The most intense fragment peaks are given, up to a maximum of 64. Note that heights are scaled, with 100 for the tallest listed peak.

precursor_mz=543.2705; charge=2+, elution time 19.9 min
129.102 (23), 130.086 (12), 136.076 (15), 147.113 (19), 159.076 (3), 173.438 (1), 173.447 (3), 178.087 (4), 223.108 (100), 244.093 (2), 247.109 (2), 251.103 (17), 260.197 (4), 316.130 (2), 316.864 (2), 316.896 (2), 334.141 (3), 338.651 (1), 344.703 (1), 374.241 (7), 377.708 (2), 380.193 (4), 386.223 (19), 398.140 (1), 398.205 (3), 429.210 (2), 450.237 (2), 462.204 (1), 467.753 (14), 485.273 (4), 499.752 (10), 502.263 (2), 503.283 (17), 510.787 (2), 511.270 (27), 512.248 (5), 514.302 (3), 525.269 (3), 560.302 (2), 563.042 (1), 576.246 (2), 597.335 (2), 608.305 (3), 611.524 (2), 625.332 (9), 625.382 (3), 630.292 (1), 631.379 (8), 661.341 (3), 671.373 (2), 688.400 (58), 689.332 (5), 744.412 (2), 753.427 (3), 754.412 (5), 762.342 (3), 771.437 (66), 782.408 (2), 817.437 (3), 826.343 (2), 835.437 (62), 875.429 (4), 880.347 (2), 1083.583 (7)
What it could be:
  SYM[Oxidation]GKENLK, probability 99%
Mods: oxidation on M3
Molecular formula: C46H76N12O16S
Precursor mass error: +3.8 ppm
Cleavages seen: 8 of 8
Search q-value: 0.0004
Protein's organism: Homo sapiens
Fragment ions: 129.102 [y(1)-H2O] | 130.086 [y(1)-NH3] | 136.076 [immonium Y] | 147.113 [y(1)] | 223.108 [a(2)] | 244.093 [int EN] | 251.103 [b(2)] | 260.197 [y(2)] | 334.141 [b(3)-CH4SO] | 344.703 [y(6)++] | 374.241 [y(3)] | 398.140 [b(3)] | 429.210 [int GKEN] | 462.204 [int M[Oxidation]GKE] | 467.753 [y(8)-CH4SO++] | 485.273 [y(4)-H2O] | 499.752 [y(8)++] | 503.283 [y(4)] | 511.270 [prec-CH4SO++] | 631.379 [y(5)] | 671.373 [y(6)-NH3] | 688.400 [y(6)] | 762.342 [b(7)-CH4SO] | 771.437 [y(7)-CH4SO] | 826.343 [b(7)] | 835.437 [y(7)] | 875.429 [b(8)-CH4SO]

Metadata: The sample material stems from Homo sapiens. Protease: none. For these measurements the instrument was Orbitrap Fusion.